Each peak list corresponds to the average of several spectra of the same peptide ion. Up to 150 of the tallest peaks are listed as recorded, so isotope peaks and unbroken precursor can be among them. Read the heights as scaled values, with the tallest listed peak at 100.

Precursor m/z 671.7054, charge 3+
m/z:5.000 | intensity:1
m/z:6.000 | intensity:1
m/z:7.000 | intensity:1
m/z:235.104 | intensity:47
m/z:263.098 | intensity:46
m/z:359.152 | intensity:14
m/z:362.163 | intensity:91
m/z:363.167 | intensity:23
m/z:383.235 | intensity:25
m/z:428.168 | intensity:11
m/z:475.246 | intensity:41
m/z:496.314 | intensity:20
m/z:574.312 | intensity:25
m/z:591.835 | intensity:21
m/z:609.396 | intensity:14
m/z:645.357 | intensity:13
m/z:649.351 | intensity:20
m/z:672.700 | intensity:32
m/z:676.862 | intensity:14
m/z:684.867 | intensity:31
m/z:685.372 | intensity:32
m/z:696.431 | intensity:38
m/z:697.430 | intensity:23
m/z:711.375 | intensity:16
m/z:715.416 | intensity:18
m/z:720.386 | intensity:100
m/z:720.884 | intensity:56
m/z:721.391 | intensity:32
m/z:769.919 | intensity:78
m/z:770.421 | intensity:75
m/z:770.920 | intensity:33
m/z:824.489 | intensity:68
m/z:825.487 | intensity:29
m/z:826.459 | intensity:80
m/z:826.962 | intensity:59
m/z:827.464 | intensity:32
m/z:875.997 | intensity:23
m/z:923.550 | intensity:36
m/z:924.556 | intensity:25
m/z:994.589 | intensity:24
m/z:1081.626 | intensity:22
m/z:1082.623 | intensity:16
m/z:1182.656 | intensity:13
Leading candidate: DFVLVAADTSAVQSILVHK
Confidence in the match: near certain
Modifications: none | Cleavages seen: 15 of 18 | Residues whose order the peaks leave open: D1-F2, V17-K19
Interpreted peaks:
a2	235.10
b2	263.10
internal AADT	359.15
b3	362.16
b3 13C	363.17
y3	383.24
b4	475.25
y4	496.31
b5	574.31
y11²⁺	591.84
y5	609.40
b6	645.36
y12²⁺	649.35
y13²⁺	684.87
y13²⁺ 13C	685.37
y6	696.43
y6 13C	697.43
y14-H2O²⁺	711.38
y14²⁺	720.39
y14²⁺ 13C	720.88
y14²⁺ 13C2	721.39
y15²⁺	769.92
y15²⁺ 13C	770.42
y15²⁺ 13C2	770.92
y7	824.49
y7 13C	825.49
y16²⁺	826.46
y16²⁺ 13C	826.96
y16²⁺ 13C2	827.46
y17²⁺	876.00
y8	923.55
y8 13C	924.56
y9	994.59
y10	1081.63
y10 13C	1082.62
y11	1182.66

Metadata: The specimen is from Zea mays. Fragmentation = CID.